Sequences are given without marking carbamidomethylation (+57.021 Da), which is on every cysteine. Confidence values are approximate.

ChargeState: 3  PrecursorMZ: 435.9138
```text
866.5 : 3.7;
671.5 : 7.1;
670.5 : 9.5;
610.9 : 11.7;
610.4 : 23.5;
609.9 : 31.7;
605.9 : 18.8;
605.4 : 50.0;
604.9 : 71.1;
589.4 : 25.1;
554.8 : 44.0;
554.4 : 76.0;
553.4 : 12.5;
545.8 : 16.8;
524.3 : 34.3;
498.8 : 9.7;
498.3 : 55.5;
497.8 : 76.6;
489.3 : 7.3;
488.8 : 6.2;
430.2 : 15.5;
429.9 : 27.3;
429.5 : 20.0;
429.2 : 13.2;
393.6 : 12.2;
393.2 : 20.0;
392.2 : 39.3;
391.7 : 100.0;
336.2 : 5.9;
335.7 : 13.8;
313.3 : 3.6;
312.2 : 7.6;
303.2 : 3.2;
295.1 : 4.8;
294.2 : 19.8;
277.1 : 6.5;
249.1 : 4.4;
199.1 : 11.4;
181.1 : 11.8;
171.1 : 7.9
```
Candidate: PTLPDTQHIRK (99%)
Formula: C57H96N18O17
Mass error: -0.4 ppm
Matched intensity: 50%
Backbone bonds with an ion: 6 of 10
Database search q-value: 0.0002
Source protein: Uncharacterized protein (BAE27_13110, A0A1E7YJW1)
Protein positions: 2-12
Taxon: Acidithiobacillus caldus
Precursor neutral mass: 1304.720 Da
Residues the ladder does not order: P4-D5, T6-Q7, H8-I9, R10-K11
Marked peaks:
```text
866.5 : 3.7 [unknown];
671.5 : 7.1 [unknown];
670.5 : 9.5 [unknown];
610.9 : 11.7 [unknown];
610.4 : 23.5 [unknown];
609.9 : 31.7 [unknown];
605.9 : 18.8 [unknown];
605.4 : 50.0 [unknown];
604.9 : 71.1 [y10²⁺];
589.4 : 25.1 [unknown];
554.8 : 44.0 [unknown];
554.4 : 76.0 [y9²⁺];
553.4 : 12.5 [y4];
545.8 : 16.8 [unknown];
524.3 : 34.3 [b5];
498.8 : 9.7 [unknown];
498.3 : 55.5 [unknown];
497.8 : 76.6 [y8²⁺];
489.3 : 7.3 [unknown];
488.8 : 6.2 [y8-H2O²⁺];
430.2 : 15.5 [unknown];
429.9 : 27.3 [precursor-H2O³⁺];
429.5 : 20.0 [unknown];
429.2 : 13.2 [unknown];
393.6 : 12.2 [unknown];
393.2 : 20.0 [unknown];
392.2 : 39.3 [unknown];
391.7 : 100.0 [y6²⁺];
336.2 : 5.9 [unknown];
335.7 : 13.8 [unknown];
313.3 : 3.6 [unknown];
312.2 : 7.6 [b3];
303.2 : 3.2 [y2];
295.1 : 4.8 [unknown];
294.2 : 19.8 [b3-H2O or y7-H2O³⁺];
277.1 : 6.5 [y4²⁺];
249.1 : 4.4 [unknown];
199.1 : 11.4 [b2];
181.1 : 11.8 [b2-H2O];
171.1 : 7.9 [a2]
```

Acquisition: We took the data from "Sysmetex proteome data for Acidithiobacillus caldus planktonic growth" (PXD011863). In terms of species, the sample is from Acidithiobacillus caldus. Experimental condition: material: planktonic cells. Cleaved with trypsin. Source instrument: LTQ Orbitrap Elite. Expect fragment mass errors of up to 0.5 m/z.